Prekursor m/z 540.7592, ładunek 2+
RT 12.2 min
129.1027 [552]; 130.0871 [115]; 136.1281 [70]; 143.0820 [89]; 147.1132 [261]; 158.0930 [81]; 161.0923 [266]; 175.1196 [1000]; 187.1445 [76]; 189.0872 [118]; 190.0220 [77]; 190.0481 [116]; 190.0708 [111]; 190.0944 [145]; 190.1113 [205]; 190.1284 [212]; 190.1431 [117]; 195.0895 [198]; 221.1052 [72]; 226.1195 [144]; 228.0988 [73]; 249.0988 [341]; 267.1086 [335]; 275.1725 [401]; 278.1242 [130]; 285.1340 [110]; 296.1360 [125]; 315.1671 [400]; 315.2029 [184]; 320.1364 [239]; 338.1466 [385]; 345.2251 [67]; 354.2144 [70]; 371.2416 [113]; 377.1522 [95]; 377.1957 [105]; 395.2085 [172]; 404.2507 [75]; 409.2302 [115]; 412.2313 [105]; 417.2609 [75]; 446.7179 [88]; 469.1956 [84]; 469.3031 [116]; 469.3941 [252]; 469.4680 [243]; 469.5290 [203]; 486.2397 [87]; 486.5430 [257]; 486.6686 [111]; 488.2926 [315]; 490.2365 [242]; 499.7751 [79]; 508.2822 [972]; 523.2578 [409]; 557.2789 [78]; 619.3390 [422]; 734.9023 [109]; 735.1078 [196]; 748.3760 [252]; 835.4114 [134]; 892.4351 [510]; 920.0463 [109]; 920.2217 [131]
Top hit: TSGSEMANKR
ID confidence: 99%
Mods: none; Calculated monoisotopic mass: 1079.5030 Da; Mass error: +0.8 ppm; Explained intensity: 27%; Bond coverage: 8 of 9; From protein: Transcriptional regulator Kaiso (ZBTB33, Q86T24); Position in protein: 466-475; Species: Homo sapiens; Precursor neutral mass: 1079.504 Da; Order not fixed by the main ion series: N8-K9
Fragment annotation: y(1)-NH3 at 158.0930, a(2) at 161.0923, y(1) at 175.1196, b(2) at 189.0872, b(3)-H2O at 228.0988, y(3) at 417.2609, y(8)++ at 446.7179, y(4) at 488.2926, y(9)++ at 490.2365, y(5) at 619.3390, y(6) at 748.3760, y(7) at 835.4114, y(8) at 892.4351

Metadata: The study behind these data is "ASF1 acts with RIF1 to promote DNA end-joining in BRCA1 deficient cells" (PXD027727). Species: Homo sapiens. Conditions of this sample: strain: HEK293T; material: cells; genotype: SFB tag knock-in at endogenous RIF1 N-terminus; treatment: bait: SFB-RIF1; extract: chromatin fraction, tandem affinity purification. Proteins were proteolysed with trypsin. Spectra from Q Exactive HF, fragmentation method HCD.